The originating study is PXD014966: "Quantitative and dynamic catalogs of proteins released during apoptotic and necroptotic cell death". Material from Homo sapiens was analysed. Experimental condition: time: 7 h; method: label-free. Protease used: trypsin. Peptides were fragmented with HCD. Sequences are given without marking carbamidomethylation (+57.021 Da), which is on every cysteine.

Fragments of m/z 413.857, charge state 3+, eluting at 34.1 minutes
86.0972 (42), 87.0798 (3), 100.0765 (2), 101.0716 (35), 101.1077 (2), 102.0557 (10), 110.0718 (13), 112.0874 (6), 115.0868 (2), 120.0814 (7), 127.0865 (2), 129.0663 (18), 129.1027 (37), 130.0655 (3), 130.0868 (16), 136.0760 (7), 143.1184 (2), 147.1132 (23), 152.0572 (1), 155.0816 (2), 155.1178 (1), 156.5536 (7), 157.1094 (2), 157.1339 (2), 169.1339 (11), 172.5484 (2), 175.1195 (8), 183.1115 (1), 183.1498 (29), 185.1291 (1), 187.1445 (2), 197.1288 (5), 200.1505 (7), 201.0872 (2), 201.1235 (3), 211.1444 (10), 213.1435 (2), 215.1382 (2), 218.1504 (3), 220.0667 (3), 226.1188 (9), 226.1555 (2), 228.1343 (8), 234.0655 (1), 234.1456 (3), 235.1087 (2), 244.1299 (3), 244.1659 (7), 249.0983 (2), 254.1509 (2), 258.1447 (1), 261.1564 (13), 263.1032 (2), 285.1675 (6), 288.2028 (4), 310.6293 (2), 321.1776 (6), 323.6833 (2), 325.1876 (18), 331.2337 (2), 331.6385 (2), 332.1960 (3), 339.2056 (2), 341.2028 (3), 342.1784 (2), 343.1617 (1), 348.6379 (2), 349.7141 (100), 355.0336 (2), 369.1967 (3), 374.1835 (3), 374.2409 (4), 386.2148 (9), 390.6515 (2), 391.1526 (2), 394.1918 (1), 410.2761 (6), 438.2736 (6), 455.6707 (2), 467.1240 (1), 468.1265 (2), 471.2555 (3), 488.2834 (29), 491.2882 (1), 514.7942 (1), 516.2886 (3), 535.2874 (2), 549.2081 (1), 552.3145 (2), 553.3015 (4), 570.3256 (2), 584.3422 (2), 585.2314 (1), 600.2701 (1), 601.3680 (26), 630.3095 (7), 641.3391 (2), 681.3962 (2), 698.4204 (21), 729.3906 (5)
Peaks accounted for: y1 +K = 147.11; y2 +A = 218.15; y3 +L = 331.23; b2 +RQ = 285.17; b3 +E[Cation:Fe] = 467.12; b3^2 = 234.07; b6^2 +LEA = 390.65; y1-H2O = 129.10; y1-NH3 = 130.09; y2-NH3 = 201.12; immonium L/I = 86.10; immonium Q = 101.07; immonium K = 101.11; immonium E = 102.06; immonium R-NH3 = 112.09
Proposed peptide: RQELEAELAK plus an iron(III) ion in place of three protons (+52.911 Da), site not determined
Conf.: toss-up, 40%
Other contenders: other [toss-up, 60%]
Observed mass: 1238.549 Da